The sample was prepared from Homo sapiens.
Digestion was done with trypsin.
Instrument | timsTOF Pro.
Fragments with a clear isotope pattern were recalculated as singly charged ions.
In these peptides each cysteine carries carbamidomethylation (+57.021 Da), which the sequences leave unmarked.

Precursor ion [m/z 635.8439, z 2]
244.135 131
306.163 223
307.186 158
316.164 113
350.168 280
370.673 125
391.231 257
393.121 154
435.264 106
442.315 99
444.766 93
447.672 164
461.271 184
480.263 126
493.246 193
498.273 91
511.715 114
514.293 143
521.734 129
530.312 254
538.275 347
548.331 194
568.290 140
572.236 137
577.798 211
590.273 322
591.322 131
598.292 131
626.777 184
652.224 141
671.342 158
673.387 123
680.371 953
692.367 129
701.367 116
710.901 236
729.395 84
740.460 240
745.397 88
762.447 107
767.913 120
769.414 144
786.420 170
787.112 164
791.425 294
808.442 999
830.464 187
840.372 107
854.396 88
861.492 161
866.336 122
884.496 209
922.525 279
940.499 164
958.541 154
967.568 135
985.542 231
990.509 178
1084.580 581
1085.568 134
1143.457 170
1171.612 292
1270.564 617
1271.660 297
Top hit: VSYLQLSFWK [confident]
Modifications: none
Error: -2.0 ppm
Intensity explained: 31%
Bonds covered: 6 of 9
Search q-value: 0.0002
From protein: Calcium homeostasis modulator protein 5 (CALHM5, Q8N5C1)
Position in protein: 207-216
Protein's organism: Homo sapiens
Precursor neutral mass: 1269.673 Da
Assigned peaks: y2-NH3 at 316.16, b3 at 350.17, y7^2+ at 461.27, y3 at 480.26, y9-NH3^2+ at 577.80, b5 at 591.32, y5 at 680.37, b7 at 791.43, y6 at 808.44, y8 at 1084.58, y9 at 1171.61